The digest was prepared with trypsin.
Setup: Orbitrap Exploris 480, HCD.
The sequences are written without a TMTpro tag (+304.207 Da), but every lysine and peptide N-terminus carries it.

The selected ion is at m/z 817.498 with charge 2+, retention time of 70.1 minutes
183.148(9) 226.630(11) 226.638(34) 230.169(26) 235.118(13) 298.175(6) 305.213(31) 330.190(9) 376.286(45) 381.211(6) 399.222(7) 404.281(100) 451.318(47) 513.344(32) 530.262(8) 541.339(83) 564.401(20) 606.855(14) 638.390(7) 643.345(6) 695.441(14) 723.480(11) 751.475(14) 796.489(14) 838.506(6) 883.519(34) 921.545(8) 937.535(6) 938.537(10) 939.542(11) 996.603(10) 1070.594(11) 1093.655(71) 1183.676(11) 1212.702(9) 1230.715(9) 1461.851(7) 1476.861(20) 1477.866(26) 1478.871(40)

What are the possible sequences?
VHPISTMIK - 0.99

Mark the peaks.
* 235.118 = internal-HP
* 298.175 = internal-PIS
* 305.213 = intact tag
* 376.286 = a1+
* 399.222 = internal-PIST
* 404.281 = b1+
* 451.318 = y1+
* 513.344 = a2+
* 530.262 = internal-PISTM
* 541.339 = b2+
* 564.401 = y2+
* 606.855 = y8-H2O++
* 638.390 = b3+
* 643.345 = internal-PISTMI
* 695.441 = y3+
* 723.480 = a4+
* 751.475 = b4+
* 796.489 = y4+
* 838.506 = b5+
* 883.519 = y5+
* 921.545 = b6-H2O+
* 996.603 = y6+
* 1070.594 = b7+
* 1093.655 = y7+
* 1183.676 = b8+
* 1212.702 = y8-H2O+
* 1230.715 = y8+

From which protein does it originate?
L-lactate dehydrogenase A chain (Ldha, P06151), residues 270 to 278.